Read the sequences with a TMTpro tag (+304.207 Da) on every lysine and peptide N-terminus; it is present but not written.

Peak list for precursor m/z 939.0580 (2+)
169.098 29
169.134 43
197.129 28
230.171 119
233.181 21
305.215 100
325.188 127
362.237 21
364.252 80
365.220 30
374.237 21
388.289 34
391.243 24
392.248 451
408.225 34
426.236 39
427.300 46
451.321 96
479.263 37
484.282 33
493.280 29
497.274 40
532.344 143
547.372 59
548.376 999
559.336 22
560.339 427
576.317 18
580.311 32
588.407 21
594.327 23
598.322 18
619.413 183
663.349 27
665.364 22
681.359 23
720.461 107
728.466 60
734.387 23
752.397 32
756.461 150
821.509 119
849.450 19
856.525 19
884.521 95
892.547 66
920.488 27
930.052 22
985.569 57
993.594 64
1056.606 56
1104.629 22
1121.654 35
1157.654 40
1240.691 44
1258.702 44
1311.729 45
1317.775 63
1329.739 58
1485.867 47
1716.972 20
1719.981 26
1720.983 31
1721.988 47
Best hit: SPAPVQTATTAPK
Reliability: 0.99
Mods: only the fixed ones; Chemical formula: C71[13C]14H143N17[15N]4O25; Mass error: +5.3 ppm; Intensity explained: 83%; Backbone bonds with an ion: 10 of 12; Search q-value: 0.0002; Source protein: Eukaryotic translation initiation factor 4 gamma 3 (Eif4g3, Q80XI3); Residues: 490-502; Organism: Mus musculus
Annotation:
y_1	451.32
y_2	548.38
y_3	619.41
y_4	720.46
y_5	821.51
y_6	892.55
y_7	993.59
y_8	1121.65
y_10	1317.78
y_12	1485.87
b_1	392.25
b_3	560.34
b_5	756.46
b_6	884.52
b_7	985.57
b_8	1056.61
b_9	1157.65
b_10	1258.70
b_11	1329.74
y_8-17	1104.63
b_10-18	1240.69
b_11-18	1311.73
a_1	364.25
a_3	532.34
a_5	728.47
a_6	856.53
p-18^2+	930.05
int PA	169.10
int PV-28	169.13
int PV	197.13
int PVQ	325.19
int PAPV	365.22
int PVQT	426.24
int PAPVQ	493.28
int PVQTA	497.27
int PAPVQT	594.33
int PVQTAT	598.32
intact tag	305.22

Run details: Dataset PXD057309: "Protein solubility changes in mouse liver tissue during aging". The material is from Mus musculus. Experimental condition: run type: fraction series; material: liver; fraction: 40. Enzymatic digestion was performed using trypsin. Spectra were recorded on Orbitrap Exploris 480 using HCD fragmentation.